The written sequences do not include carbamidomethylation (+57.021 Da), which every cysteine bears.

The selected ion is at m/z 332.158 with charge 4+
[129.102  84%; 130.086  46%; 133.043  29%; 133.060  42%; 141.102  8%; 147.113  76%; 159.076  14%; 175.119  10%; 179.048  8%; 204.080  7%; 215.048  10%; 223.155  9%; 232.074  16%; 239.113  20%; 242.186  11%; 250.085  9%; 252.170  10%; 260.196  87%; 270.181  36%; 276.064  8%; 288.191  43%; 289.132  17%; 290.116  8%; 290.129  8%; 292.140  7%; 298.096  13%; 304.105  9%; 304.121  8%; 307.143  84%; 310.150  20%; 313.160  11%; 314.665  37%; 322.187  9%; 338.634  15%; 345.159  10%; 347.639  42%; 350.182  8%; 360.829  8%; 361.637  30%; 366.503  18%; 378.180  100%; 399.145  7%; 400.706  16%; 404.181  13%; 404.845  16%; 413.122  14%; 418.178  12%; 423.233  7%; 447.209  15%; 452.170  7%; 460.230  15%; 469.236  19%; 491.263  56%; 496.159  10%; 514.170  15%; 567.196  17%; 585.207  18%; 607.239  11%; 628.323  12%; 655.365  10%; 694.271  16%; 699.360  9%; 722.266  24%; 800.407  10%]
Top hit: LDCHTAHIACK, low; or IDCHTAHIACK, low
Mass alone cannot separate the I and L versions.
Neutral mass: 1324.603 Da
Assignments, assuming the first:
129.10  y(1)-H2O
130.09  y(1)-NH3
133.04  imm(C(cam))
147.11  y(1)
289.13  y(2)-H2O
290.12  y(2)-NH3
292.14  HTA-H2O internal
307.14  y(2)
310.15  HTA internal
313.16  y(8)+++
314.67  y(5)++
322.19  AHI internal
345.16  IAC internal
350.18  y(6)++
366.50  y(9)+++
378.18  y(3)
399.15  CHT internal
400.71  y(7)++
404.85  y(10)+++
413.12  DCH internal
418.18  b(7)++
423.23  TAHI internal
447.21  HTAH internal
460.23  y(8)-H2O++
469.24  y(8)++
491.26  y(4)
514.17  DCHT internal
628.32  y(5)
699.36  y(6)
800.41  y(7)

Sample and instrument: Taxon: Homo sapiens. Sample details: clinical group: histologically normal; time: fetal; material: liver; extract: basic reversed-phase peptide fractionation; method: basic reversed-phase fractionation, LTQ Orbitrap Elite; fraction: 34. Ions fragmented via HCD.